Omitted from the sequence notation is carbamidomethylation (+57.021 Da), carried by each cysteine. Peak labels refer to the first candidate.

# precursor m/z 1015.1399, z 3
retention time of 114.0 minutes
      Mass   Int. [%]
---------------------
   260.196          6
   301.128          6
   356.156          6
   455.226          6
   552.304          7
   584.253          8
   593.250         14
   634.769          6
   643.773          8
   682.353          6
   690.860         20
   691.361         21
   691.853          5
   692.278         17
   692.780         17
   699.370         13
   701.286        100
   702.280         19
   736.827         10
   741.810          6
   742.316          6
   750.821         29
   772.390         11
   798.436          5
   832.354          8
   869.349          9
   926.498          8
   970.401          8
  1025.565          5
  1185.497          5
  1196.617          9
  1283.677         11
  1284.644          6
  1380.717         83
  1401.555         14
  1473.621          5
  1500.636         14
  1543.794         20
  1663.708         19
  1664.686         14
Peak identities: 701.286: b12 2+, 1380.717: y12, 750.821: b13 2+, 691.361: y12 2+ iso1, 690.860: y12 2+, 1543.794: y13, 1663.708: b14, 692.780: b12-NH3 2+, 692.278: b12-H2O 2+, 1500.636: b13, 1401.555: b12, 593.250: b10 2+, 699.370: y5, 772.390: y13 2+, 1283.677: y11, 869.349: b7, 1196.617: y10, 832.354: b14 2+, 926.498: y7, 643.773: b11 2+, 584.253: b10-H2O 2+, 970.401: b8, 552.304: y4, 301.128: b2, 682.353: y5-NH3, 260.196: y2, 455.226: int(PSGNV), 742.316: b13-NH3 2+, 741.810: b13-H2O 2+, 356.156: int(PSGN), 634.769: b11-H2O 2+, 1185.497: b10, 1025.565: y8, 798.436: y6
Match: HYHNTTDTSQTDVYPSGNVQVFYELK
ID confidence: confident
Elemental formula: C135H195N35O46
Calculated mass: 3042.3995 Da
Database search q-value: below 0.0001
Protein: Outer membrane protein c (oprC, O66812)
Protein positions: 399-424
Taxon: Aquifex aeolicus
Precursor neutral mass: 3042.398 Da

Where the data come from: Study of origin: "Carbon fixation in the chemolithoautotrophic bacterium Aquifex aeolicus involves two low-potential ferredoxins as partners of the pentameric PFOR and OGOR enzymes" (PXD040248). The sample material stems from Aquifex aeolicus. Sample details: strain: VF5; material: cells; medium: SME mineral medium with thiosulfate under H2/CO2; time: late exponential phase; extract: total protein extract (5% SDS), S-Trap digestion. Protease for the digest: trypsin. Run on Q Exactive, fragmented with HCD.